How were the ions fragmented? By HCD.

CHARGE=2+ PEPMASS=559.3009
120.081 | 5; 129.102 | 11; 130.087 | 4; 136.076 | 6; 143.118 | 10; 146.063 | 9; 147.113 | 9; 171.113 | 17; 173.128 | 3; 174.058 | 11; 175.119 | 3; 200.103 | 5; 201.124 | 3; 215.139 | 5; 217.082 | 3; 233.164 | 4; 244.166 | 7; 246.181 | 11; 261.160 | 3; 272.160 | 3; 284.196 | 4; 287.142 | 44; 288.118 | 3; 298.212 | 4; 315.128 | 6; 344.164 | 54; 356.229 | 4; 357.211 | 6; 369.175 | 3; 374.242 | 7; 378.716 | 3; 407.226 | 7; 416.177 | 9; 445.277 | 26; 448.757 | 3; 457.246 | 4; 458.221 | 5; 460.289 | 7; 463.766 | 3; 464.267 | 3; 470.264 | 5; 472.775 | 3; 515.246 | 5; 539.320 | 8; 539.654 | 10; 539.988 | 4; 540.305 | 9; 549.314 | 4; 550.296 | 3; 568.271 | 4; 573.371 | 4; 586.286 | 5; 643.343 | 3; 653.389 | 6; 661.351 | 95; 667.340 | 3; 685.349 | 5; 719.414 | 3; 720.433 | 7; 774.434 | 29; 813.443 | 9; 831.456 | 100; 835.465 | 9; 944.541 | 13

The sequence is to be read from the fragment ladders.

Since the precursor at m/z 559.3009 has charge 2+, its neutral mass is 1116.587 Da.

y fragments, read from the C-terminus, starting with one water and one proton (19.018):
y1 147.113: +128.095 = K
y2 246.181: +99.068 = V
y3 374.242: +128.061 = Q
y4 445.277: +71.035 = A
y6 661.351: +216.074 = a gap that could be D + T, or E + S
y7 774.434: +113.083 = L/I
y8 831.456: +57.022 = G
y9 944.541: +113.085 = L/I
Between the last y ion and the whole peptide (MH+): 173.05 = M with the terminal +42.01

b series, read from the N-terminus, starting from a proton (1.007):
b1 174.058: +173.051 = M with the terminal +42.01
b2 287.142: +113.084 = L/I
b3 344.164: +57.022 = G
b4 457.246: +113.082 = L/I

So far the sequence reads (ac)-MLGL<216.074>AQVK, with masses in place of the unread parts. L = Leu or Ile.

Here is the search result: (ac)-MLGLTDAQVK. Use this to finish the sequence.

- TD: calculated 216.075, observed 216.074
Total: 1116.585 Da calculated, 1116.587 Da from the precursor.

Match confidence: 99%
What each peak is: 147.113: y1, 246.181: y2, 374.242: y3, 445.277: y4, 661.351: y6, 774.434: y7, 831.456: y8, 944.541: y9, 472.775: y9++, 174.058: b1, 287.142: b2, 344.164: b3, 457.246: b4, 129.102: y1-H2O, 130.087: y1-NH3, 356.229: y3-H2O, 357.211: y3-NH3, 643.343: y6-H2O, 378.716: y7-H2O++, 813.443: y8-H2O, 407.226: y8-H2O++, 463.766: y9-H2O++, 146.063: a1, 550.296: precursor-H2O++, 143.118: int LG-CO, 171.113: int LG, 200.103: int AQ, 215.139: int LT, 217.082: int TD, 272.160: int GLT, 284.196: int LGL, 288.118: int TDA, 315.128: int DAQ, 416.177: int TDAQ, 464.267: y9-H2O++ 13C